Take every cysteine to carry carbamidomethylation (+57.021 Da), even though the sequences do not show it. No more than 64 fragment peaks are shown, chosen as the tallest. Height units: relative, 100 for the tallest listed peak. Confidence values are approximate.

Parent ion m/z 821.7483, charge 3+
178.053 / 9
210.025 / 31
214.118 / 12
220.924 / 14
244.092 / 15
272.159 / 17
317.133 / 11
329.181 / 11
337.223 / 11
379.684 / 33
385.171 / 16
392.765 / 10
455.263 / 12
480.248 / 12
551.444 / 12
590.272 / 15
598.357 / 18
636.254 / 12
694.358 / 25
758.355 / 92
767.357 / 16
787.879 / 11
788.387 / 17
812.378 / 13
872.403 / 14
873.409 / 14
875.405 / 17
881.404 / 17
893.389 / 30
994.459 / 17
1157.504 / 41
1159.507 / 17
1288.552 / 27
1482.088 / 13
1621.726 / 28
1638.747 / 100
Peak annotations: 590.272: y5, 758.355: y7, 379.684: y7^2, 872.403: y8, 1159.507: y11, 1638.747: y16, 272.159: b3, 598.357: b6, 694.358: y7-CH4SO, 1621.726: y16-NH3, 875.405: y17-NH3^2, 214.118: internal-NV, 329.181: internal-TIN, 873.409: y8 isotope
Best candidate: GITINVVQPGPIDTDANPANGPM[+15.9949]R, good
Elemental formula: C104H171N31O36S
Precursor mass error: +0.3 ppm
Matched intensity: 53%
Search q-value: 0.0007
Precursor neutral mass: 2462.223 Da

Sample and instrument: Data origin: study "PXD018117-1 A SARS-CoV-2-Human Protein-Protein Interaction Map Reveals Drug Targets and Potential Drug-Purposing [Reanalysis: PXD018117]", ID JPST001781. Enzyme used for proteolysis: trypsin. Instrument: Q Exactive Plus.